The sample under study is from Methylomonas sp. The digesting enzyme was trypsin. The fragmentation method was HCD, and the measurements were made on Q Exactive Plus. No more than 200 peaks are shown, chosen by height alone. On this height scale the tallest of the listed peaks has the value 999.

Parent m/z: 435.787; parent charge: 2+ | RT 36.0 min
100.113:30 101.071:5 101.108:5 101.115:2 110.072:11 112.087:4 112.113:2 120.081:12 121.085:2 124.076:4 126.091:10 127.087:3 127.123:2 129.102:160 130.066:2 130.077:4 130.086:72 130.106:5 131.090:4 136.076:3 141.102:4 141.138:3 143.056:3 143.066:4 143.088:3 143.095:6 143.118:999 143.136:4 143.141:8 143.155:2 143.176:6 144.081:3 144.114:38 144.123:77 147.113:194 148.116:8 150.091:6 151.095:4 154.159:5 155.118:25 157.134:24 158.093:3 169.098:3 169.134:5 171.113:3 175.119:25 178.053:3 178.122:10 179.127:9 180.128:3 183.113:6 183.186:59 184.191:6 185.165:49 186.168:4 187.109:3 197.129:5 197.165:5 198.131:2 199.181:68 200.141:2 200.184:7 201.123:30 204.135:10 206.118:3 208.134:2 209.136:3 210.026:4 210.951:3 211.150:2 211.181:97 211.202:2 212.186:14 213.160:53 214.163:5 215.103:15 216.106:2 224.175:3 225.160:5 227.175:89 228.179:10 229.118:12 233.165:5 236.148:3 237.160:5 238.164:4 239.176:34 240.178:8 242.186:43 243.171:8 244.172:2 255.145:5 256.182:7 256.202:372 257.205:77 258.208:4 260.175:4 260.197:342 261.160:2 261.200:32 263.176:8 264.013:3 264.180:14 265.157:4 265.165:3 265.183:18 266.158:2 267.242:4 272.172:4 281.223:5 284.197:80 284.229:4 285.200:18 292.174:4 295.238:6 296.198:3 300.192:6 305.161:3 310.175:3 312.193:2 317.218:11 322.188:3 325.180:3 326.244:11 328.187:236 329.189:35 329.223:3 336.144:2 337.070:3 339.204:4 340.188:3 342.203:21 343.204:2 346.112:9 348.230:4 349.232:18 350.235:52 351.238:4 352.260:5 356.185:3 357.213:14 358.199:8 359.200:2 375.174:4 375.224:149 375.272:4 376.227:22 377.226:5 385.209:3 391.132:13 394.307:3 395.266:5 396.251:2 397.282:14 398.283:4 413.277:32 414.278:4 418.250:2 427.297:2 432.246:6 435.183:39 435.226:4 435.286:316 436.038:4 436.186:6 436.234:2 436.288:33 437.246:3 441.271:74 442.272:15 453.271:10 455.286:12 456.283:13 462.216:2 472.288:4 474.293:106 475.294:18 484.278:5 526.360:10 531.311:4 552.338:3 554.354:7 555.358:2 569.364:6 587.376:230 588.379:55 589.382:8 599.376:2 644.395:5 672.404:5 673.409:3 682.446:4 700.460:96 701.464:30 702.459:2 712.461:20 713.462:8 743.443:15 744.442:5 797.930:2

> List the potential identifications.
(cam)-LLLVDLK
Assignment confidence: 0.90

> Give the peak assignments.
143.118	a(1)
256.202	a(2)
260.197	y(2)
328.187	int. LVD
587.376	y(5)
147.113	y(1)
129.102	y(1)-H2O
375.224	y(3)
474.293	y(4)
700.460	y(6)
227.175	int. LL
284.197	b(2)
257.205	a(2) M+1
441.271	int. LLVD
130.086	y(1)-NH3
199.181	int. LL-CO
588.379	y(5) M+1
213.160	int. LV
185.165	int. LV-CO
242.186	y(2)-H2O
329.189	int. LVD M+1
261.200	y(2) M+1
201.123	int. DL-CO
701.464	y(6) M+1
376.227	y(3) M+1
285.200	b(2) M+1
475.294	y(4) M+1
215.103	int. VD
442.272	int. LLVD M+1
357.213	y(3)-H2O
397.282	b(3)
456.283	y(4)-H2O
229.118	int. DL
326.244	int. LLV
228.179	int. LL M+1
148.116	y(1) M+1
358.199	y(3)-NH3
243.171	y(2)-NH3
589.382	y(5) M+2
200.184	int. LL-CO M+1
569.364	y(5)-H2O
214.163	int. LV M+1
101.108	K immonium
377.226	y(3) M+2
131.090	y(1)-NH3 M+1
258.208	a(2) M+2
682.446	y(6)-H2O
186.168	int. LV-CO M+1
398.283	b(3) M+1
187.109	int. VD-CO
171.113	b(1)
359.200	y(3)-NH3 M+1
244.172	y(2)-NH3 M+1
216.106	int. VD M+1

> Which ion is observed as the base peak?
m/z 143.118 is assigned as a(1), that is, the first residue (L), charge 1+, minus CO.

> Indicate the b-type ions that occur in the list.
b1, b2 and b3.

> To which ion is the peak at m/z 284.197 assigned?
mz=284.197; ion=b(2); description=the first 2 residues (LL), charge 1+

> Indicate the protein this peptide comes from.
3-hexulose-6-phosphate synthase (A1353_18835, A0A177M5T5, Methylomonas methanica), residues 58 to 64; the same sequence is also encoded elsewhere (other genes: 7).